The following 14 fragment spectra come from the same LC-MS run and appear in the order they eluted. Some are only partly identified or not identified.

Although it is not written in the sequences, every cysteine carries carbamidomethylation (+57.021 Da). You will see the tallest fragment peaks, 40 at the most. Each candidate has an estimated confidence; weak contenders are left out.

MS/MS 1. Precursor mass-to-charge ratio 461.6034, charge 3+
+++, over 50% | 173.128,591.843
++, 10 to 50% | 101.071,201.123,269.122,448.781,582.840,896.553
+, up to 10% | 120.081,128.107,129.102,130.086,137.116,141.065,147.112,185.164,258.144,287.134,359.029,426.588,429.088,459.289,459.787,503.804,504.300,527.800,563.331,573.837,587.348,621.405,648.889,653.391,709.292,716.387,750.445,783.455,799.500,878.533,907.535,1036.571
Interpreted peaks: 101.071 [immonium Q] | 129.102 [y1-H2O] | 130.086 [y1-NH3] | 147.112 [y1] | 173.128 [a2] | 201.123 [b2] | 258.144 [b3] | 269.122 [int GTQ-H2O] | 287.134 [int GTQ] | 448.781 [y8²⁺] | 503.804 [y9-H2O²⁺] | 504.300 [y9-NH3²⁺] | 563.331 [y10²⁺] | 582.840 [y11-H2O²⁺] | 591.843 [y11²⁺] | 621.405 [int PPKKAV] | 799.500 [y7] | 896.553 [y8]
Top hit: SLGTQPPKKAVEK [strong]

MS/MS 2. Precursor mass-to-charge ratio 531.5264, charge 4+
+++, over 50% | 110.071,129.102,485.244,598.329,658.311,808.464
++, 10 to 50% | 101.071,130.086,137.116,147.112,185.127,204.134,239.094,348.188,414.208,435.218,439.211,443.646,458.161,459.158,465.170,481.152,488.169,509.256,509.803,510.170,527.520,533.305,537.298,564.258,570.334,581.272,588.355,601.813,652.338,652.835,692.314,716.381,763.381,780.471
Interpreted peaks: 101.071 [immonium Q] | 110.071 [immonium H] | 129.102 [y1-H2O] | 130.086 [y1-NH3] | 147.112 [y1] | 185.127 [int AL] | 204.134 [y2] | 348.188 [y4] | 414.208 [b3] | 435.218 [y5] | 439.211 [y12³⁺] | 485.244 [b4] | 509.256 [y14³⁺] | 537.298 [b9²⁺] | 564.258 [y6] | 570.334 [a5] | 581.272 [y11-NH3²⁺] | 598.329 [b5] | 601.813 [b10²⁺] | 652.338 [b11²⁺] | 652.835 [b11²⁺ M+1] | 658.311 [y12²⁺] | 692.314 [y7] | 716.381 [b12²⁺] | 763.381 [y14²⁺] | 780.471 [a7] | 808.464 [b7]
Top hit: RQEALPLHQETKQESGSGK [very strong]

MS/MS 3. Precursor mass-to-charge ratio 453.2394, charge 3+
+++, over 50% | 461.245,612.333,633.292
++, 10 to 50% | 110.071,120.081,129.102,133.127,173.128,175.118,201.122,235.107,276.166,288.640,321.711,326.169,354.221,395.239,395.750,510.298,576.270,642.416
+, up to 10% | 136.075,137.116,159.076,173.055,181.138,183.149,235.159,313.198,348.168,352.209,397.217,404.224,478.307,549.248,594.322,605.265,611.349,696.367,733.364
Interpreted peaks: 159.076 [b2] | 173.055 [int GN[Deamidated]] | 175.118 [y1] | 276.166 [y2] | 288.640 [y5²⁺] | 326.169 [int PID] | 404.224 [y3] | 461.245 [y4] | 576.270 [y5] | 594.322 [b6-H2O] | 612.333 [b6] | 633.292 [y6]
Top hit: GTKPIDLGN[Deamidated]GQTR [very strong]

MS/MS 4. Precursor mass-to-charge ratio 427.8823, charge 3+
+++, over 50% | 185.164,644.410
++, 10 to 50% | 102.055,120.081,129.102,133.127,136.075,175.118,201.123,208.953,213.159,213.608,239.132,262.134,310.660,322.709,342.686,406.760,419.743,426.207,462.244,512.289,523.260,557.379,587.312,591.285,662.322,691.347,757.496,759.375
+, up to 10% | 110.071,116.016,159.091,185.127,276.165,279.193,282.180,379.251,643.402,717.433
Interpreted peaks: 102.055 [immonium E] | 159.091 [immonium W] | 175.118 [y1] | 213.608 [b4²⁺] | 262.134 [b5²⁺] | 276.165 [y2] | 310.660 [b6²⁺] | 426.207 [b4] | 462.244 [y3] | 523.260 [b5] | 591.285 [y4] | 662.322 [y5] | 691.347 [b7] | 759.375 [y6]
Top hit: GPRDPPAEWTR [very strong]

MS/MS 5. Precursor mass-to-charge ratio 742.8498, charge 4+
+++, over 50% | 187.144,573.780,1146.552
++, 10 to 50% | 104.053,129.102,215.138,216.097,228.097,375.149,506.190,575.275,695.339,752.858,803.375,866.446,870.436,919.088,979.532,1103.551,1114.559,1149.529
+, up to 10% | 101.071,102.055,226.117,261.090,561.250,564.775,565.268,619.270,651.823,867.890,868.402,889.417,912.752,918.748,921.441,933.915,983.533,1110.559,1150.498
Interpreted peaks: 101.071 [immonium Q] | 102.055 [immonium E] | 104.053 [immonium M] | 129.102 [y1-H2O] | 187.144 [a2] | 215.138 [b2] | 216.097 [int SQ] | 226.117 [int PQ] | 261.090 [int EM] | 564.775 [y10-H2O²⁺] | 565.268 [y10-NH3²⁺] | 573.780 [y10²⁺] | 651.823 [y12²⁺] | 695.339 [y13²⁺] | 752.858 [y14²⁺] | 803.375 [y15²⁺] | 867.890 [y16²⁺] | 918.748 [y25³⁺] | 919.088 [y25³⁺ M+1] | 921.441 [y8] | 1103.551 [b10] | 1146.552 [y10]
Top hit: TISQIKSESEMETDSGVPQNTGMKNEK [strong]

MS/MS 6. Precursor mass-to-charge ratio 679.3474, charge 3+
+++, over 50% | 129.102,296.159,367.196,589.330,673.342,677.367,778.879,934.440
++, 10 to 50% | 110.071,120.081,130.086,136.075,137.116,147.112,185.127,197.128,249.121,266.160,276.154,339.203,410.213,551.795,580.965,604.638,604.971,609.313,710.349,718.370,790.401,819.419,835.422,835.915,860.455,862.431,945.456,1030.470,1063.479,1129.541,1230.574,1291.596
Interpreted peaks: 110.071 [immonium H] | 129.102 [y1-H2O] | 130.086 [y1-NH3] | 147.112 [y1] | 185.127 [int IA] | 197.128 [a2] | 266.160 [int HK] | 276.154 [y2] | 296.159 [b3] | 339.203 [a4] | 367.196 [b4] | 410.213 [y7²⁺] | 551.795 [b10²⁺] | 580.965 [y15³⁺] | 589.330 [y5] | 604.638 [y16³⁺] | 604.971 [y16³⁺ M+1] | 609.313 [b11²⁺] | 673.342 [precursor-H2O³⁺] | 710.349 [y12²⁺] | 718.370 [y6] | 778.879 [y13²⁺] | 819.419 [y7] | 835.422 [y14²⁺] | 860.455 [b8] | 862.431 [y15-NH3²⁺] | 934.440 [y8] | 945.456 [b17²⁺] | 1063.479 [y9] | 1291.596 [y11]
Top hit: [Gln->pyro-Glu]-QIAAIHKDLEDTEANKEK [very strong]

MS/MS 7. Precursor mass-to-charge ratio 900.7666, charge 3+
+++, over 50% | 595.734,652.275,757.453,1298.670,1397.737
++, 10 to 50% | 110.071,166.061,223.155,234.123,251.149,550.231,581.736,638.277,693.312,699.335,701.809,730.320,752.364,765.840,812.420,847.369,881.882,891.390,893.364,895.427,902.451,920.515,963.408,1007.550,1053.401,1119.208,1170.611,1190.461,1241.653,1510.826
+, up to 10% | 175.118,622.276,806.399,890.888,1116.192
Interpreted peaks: 110.071 [immonium H] | 175.118 [y1] | 223.155 [int HI-CO] | 251.149 [int HI] | 595.734 [b9²⁺] | 652.275 [b10²⁺] | 701.809 [b11²⁺] | 730.320 [b12²⁺] | 757.453 [y7] | 765.840 [b13²⁺] | 847.369 [b14²⁺] | 881.882 [b15-H2O²⁺] | 890.888 [b15²⁺] | 891.390 [b15²⁺ M+1] | 893.364 [b7] | 920.515 [y8] | 963.408 [b16-H2O²⁺] | 1007.550 [y9] | 1053.401 [b8] | 1170.611 [y10] | 1190.461 [b9] | 1241.653 [y11] | 1298.670 [y12] | 1397.737 [y13] | 1510.826 [y14]
Top hit: DRDSYQQCHIVGAYSYPIATLSR [very strong]

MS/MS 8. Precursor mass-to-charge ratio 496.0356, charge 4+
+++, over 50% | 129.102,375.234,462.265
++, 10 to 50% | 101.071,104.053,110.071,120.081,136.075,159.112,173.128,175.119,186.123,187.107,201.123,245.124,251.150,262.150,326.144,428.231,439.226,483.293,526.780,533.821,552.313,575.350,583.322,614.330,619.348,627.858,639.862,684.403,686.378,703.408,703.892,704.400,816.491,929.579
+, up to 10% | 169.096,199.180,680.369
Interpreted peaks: 101.071 [immonium Q] | 104.053 [immonium M] | 110.071 [immonium H] | 159.112 [a2] | 169.096 [b2-H2O] | 173.128 [int LS-CO] | 175.119 [y1] | 187.107 [b2] | 201.123 [int LS] | 245.124 [y2-NH3] | 251.150 [int HL] | 262.150 [y2] | 326.144 [int TSH] | 375.234 [y3] | 428.231 [int KPAM] | 439.226 [int ITSH] | 462.265 [y4] | 483.293 [b5] | 526.780 [b10²⁺] | 533.821 [y9²⁺] | 575.350 [y5] | 583.322 [b11²⁺] | 614.330 [b6] | 619.348 [y11-NH3²⁺] | 627.858 [y11²⁺] | 639.862 [b12²⁺] | 684.403 [y12²⁺] | 686.378 [y6-NH3] | 703.408 [y6] | 703.892 [b13²⁺] | 704.400 [b13²⁺ M+1] | 816.491 [y7] | 929.579 [y8]
Top hit: SVKPAMITSHLIQLSLSR [very strong]

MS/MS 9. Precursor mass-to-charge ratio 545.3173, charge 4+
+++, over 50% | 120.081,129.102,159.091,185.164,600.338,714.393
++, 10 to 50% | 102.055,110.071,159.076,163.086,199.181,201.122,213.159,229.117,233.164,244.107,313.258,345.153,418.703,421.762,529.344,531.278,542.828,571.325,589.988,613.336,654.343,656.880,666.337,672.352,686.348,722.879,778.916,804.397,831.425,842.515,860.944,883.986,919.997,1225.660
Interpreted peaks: 102.055 [immonium E] | 185.164 [a2] | 213.159 [b2] | 313.258 [a3] | 421.762 [y7²⁺] | 529.344 [y4] | 542.828 [y9²⁺] | 600.338 [y10²⁺] | 613.336 [y16³⁺] | 656.880 [y11²⁺] | 714.393 [y12²⁺] | 778.916 [y13²⁺] | 842.515 [y7] | 883.986 [y15²⁺]
Top hit: VIKAPIEDLDLEGQKLLQR [very strong]

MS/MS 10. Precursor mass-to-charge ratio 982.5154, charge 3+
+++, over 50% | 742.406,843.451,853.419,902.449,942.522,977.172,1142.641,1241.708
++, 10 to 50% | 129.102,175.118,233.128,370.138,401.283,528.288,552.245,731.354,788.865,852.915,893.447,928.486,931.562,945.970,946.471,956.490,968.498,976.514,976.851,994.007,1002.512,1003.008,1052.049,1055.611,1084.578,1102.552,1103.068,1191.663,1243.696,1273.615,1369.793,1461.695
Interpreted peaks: 175.118 [y1] | 401.283 [y3] | 528.288 [b4] | 731.354 [b11²⁺] | 742.406 [y6] | 788.865 [b12²⁺] | 843.451 [y7] | 852.915 [b13²⁺] | 853.419 [b13²⁺ M+1] | 893.447 [b14-H2O²⁺] | 902.449 [b14²⁺] | 942.522 [y8] | 945.970 [b15²⁺] | 946.471 [b15²⁺ M+1] | 956.490 [b7] | 976.514 [precursor-H2O³⁺] | 976.851 [precursor-NH3³⁺] | 994.007 [b16-NH3²⁺] | 1002.512 [b16²⁺] | 1003.008 [b16²⁺ M+1] | 1052.049 [b17²⁺] | 1055.611 [y9] | 1084.578 [b8] | 1102.552 [b18²⁺] | 1142.641 [y10] | 1241.708 [y11] | 1369.793 [y12] | 1461.695 [b11]
Top hit: RKQDEWIKFDDDKVSIVTPEDILR [very strong]

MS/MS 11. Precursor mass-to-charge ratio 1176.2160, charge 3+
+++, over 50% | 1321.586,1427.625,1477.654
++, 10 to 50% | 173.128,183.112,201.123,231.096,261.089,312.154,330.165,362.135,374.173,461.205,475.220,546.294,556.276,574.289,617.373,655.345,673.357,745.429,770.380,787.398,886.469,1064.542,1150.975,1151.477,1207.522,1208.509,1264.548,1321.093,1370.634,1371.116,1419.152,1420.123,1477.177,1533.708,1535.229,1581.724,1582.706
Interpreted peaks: 173.128 [a2] | 183.112 [b2-H2O] | 201.123 [b2] | 231.096 [int TE] | 261.089 [int EM] | 312.154 [b3-H2O] | 330.165 [b3] | 362.135 [int TEM] | 374.173 [int EML] | 461.205 [b4] | 475.220 [int TEML] | 546.294 [a5] | 556.276 [b5-H2O] | 574.289 [b5] | 617.373 [y6] | 655.345 [b6-H2O] | 673.357 [b6] | 745.429 [y8] | 770.380 [b7-NH3] | 787.398 [b7] | 886.469 [b8] | 1064.542 [y11] | 1150.975 [y22²⁺] | 1151.477 [y22²⁺ M+1] | 1207.522 [y23²⁺] | 1264.548 [y24²⁺] | 1321.093 [y25²⁺] | 1321.586 [y25²⁺ M+1] | 1370.634 [y26²⁺] | 1427.625 [y27²⁺] | 1477.177 [y28²⁺] | 1533.708 [y29²⁺] | 1581.724 [y16]
Top hit: VTEMLVNVLNICSDDELGSEEDGFDGATAAARK [strong]

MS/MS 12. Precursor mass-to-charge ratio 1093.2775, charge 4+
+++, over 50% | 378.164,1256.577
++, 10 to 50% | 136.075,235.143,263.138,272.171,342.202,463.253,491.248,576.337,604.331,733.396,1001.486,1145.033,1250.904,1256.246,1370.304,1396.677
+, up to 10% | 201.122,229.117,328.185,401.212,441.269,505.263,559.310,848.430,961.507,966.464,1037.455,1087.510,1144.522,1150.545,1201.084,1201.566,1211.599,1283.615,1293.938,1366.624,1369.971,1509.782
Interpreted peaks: 136.075 [immonium Y] | 201.122 [int LS] | 229.117 [int DI] | 235.143 [a2] | 263.138 [b2] | 272.171 [y2] | 328.185 [int VDI] | 342.202 [int DIL] | 378.164 [b3] | 401.212 [y3] | 441.269 [int VDIL] | 463.253 [a4] | 491.248 [b4] | 576.337 [a5] | 604.331 [b5] | 733.396 [y6] | 848.430 [y7] | 961.507 [y8] | 1001.486 [y18²⁺] | 1087.510 [y20²⁺] | 1144.522 [y21²⁺] | 1145.033 [y21²⁺ M+1] | 1211.599 [y10] | 1256.246 [y33³⁺] | 1256.577 [b10] | 1293.938 [y34³⁺] | 1396.677 [y12]
Top hit: YVDILPYDYNRVELSEINGDAGSNYINASYIDGFKEPR [strong]

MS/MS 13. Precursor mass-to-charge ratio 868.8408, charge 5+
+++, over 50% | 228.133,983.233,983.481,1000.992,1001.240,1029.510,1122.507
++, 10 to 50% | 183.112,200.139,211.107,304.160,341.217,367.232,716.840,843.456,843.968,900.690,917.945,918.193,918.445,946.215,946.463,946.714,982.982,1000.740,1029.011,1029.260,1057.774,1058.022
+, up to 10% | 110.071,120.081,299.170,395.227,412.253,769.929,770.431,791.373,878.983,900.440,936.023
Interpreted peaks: 110.071 [immonium H] | 120.081 [immonium F] | 200.139 [a2] | 211.107 [b2-NH3] | 228.133 [b2] | 299.170 [int NLA] | 304.160 [y2] | 341.217 [b3] | 395.227 [b4-NH3] | 412.253 [b4] | 716.840 [y12²⁺] | 791.373 [y20³⁺] | 1122.507 [y19²⁺]
Top hit: LNLAFIANLFNRYPALHKPENQDIDWGALEGETREER [weak]

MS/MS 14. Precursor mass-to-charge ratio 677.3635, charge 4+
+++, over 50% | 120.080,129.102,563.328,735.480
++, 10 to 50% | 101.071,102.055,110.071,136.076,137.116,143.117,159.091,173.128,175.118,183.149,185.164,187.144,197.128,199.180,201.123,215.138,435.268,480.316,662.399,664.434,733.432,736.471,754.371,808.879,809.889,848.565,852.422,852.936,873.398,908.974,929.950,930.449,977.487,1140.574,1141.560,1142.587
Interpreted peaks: 101.071 [immonium Q] | 102.055 [immonium E] | 120.080 [immonium F] | 136.076 [immonium Y] | 175.118 [y1] | 197.128 [int PV] | 435.268 [y3] | 480.316 [b5] | 563.328 [y4] | 662.399 [y5] | 664.434 [b7] | 733.432 [y6] | 735.480 [b8] | 808.879 [y13²⁺] | 848.565 [b9] | 873.398 [y14²⁺] | 929.950 [y15²⁺] | 930.449 [y15²⁺ M+1] | 977.487 [y8] | 1140.574 [y9]
Top hit: APVLVALALIECGMKYEDAVQFIR [very strong]

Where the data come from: Sampled organism(s): Homo sapiens. Recorded for this sample: extract: whole proteome; method: triplex SILAC (light/medium/heavy), basic reversed-phase fractionation, Q Exactive; silac mix: light lenalidomide 1 uM, medium lenalidomide 10 uM, heavy DMSO; fraction: 14. Digestion enzyme: trypsin. The fragments were produced by HCD.